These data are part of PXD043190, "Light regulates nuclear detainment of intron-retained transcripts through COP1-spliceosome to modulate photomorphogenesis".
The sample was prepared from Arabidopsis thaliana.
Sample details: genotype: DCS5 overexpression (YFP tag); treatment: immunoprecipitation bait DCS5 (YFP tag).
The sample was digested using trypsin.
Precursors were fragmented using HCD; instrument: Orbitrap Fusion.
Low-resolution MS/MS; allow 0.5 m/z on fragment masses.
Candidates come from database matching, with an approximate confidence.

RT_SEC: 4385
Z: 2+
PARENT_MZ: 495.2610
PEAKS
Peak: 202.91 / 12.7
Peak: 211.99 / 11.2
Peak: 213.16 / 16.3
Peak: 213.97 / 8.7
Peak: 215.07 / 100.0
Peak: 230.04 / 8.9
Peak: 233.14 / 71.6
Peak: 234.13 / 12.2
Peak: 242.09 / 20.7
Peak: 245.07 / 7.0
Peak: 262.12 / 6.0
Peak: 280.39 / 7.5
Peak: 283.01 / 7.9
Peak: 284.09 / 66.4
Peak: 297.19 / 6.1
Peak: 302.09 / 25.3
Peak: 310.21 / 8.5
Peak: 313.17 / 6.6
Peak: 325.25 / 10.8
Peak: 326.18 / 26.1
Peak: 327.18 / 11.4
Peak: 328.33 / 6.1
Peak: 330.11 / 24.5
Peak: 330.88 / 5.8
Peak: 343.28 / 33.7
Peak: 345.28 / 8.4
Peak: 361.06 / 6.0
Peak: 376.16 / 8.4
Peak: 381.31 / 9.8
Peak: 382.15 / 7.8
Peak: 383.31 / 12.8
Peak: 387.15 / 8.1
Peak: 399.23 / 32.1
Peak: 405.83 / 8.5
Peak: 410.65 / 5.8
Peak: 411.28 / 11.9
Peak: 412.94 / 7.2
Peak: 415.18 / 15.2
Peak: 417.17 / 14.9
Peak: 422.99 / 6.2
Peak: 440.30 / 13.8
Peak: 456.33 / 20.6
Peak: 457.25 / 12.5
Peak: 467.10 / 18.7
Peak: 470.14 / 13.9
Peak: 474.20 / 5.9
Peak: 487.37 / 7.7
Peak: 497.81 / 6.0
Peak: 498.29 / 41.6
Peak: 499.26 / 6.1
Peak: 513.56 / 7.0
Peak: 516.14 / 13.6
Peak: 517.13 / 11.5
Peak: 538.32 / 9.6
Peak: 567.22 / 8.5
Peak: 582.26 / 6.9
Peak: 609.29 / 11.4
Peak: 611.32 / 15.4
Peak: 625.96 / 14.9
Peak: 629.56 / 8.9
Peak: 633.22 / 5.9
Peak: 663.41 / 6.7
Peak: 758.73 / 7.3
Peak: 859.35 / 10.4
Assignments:
  215.07 b2
  233.14 y2
  302.09 a3
  330.11 b3
  361.06 y3
  399.23 b4-H2O
  417.17 b4
  474.20 y4
  498.29 b5-H2O
  499.26 b5-H2O 13C
  516.14 b5
  611.32 b6-H2O
Proposed peptides:
1) DVDSVLQTL, secure, 99%
Chemical formula: C42H72N10O17
Mass error: -0.2 ppm
Explained intensity: 37%
Cleavages seen: 6 of 8
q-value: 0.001
Cleavage: one end was not made by the enzyme
Order not shown by the fragments: D1-V2, T8-L9